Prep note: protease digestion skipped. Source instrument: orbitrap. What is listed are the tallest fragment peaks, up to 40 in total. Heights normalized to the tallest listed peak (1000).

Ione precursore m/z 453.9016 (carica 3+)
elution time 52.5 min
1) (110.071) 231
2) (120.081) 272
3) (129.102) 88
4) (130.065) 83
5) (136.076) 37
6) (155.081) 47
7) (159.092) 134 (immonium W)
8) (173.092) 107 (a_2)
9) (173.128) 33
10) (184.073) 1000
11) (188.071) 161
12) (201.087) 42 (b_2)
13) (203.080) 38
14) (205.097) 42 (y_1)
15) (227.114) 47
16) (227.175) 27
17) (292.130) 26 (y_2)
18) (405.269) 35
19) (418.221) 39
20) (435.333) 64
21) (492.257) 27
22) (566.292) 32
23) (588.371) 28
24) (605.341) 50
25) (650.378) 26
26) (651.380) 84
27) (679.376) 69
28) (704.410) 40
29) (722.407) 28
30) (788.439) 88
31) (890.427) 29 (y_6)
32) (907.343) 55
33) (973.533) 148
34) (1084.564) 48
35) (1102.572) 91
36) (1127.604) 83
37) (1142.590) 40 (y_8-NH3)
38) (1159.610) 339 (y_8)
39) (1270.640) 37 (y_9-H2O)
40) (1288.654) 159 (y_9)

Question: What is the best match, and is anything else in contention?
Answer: AEIRQQRWSW, 99%

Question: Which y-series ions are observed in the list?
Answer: y1, y2, y6, y8 and y9.

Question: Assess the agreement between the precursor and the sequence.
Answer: The calculated m/z comes out at 453.9021, for an error of -1.0 ppm.